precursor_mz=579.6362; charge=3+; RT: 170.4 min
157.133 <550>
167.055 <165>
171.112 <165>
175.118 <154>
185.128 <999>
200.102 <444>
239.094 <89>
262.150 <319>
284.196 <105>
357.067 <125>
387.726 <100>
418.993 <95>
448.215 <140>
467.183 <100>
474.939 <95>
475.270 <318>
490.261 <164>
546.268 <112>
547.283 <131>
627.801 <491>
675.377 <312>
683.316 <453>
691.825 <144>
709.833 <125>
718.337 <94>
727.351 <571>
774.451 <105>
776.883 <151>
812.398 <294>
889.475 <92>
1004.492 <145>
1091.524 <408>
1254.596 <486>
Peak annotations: 175.118 = y1, 262.150 = y2, 448.215 = y3, 547.283 = y4, 675.377 = y5, 774.451 = y6, 387.726 = y6++, 889.475 = y7, 1004.492 = y8, 1091.524 = y9, 546.268 = y9++, 1254.596 = y10, 627.801 = y10++, 691.825 = y11++, 727.351 = y12++, 776.883 = y13++, 812.398 = y14++, 185.128 = b2, 284.196 = b3, 683.316 = y11-NH3++, 718.337 = y12-H2O++, 157.133 = a2, 171.112 = AV internal, 200.102 = AQ internal
Leading candidate: IAVAQYSDDVKVE[+57.0215]SR
Estimated confidence: 90%
Elemental formula: C74H121N21O27
Theoretical neutral mass: 1735.8741 Da
Error: +7.3 ppm
Share of listed intensity explained: 85%
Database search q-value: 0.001
From protein: Collagen alpha-3(VI) chain (COL6A3, P12111)
Order not fixed by the main ion series: none

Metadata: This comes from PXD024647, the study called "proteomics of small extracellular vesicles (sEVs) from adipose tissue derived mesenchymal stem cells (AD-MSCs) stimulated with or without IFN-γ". This sample is of Homo sapiens origin. Sample details: strain: adipose tissue-derived mesenchymal stem cells (passage 4); material: small extracellular vesicles from culture supernatant; treatment: interferon gamma pre-conditioning; medium: serum-free advanced DMEM with GlutaMAX; time: 48 h conditioning; extract: ultracentrifugation-enriched small extracellular vesicles, tryptic digest. Enzyme: trypsin. The spectra were recorded on Q Exactive HF.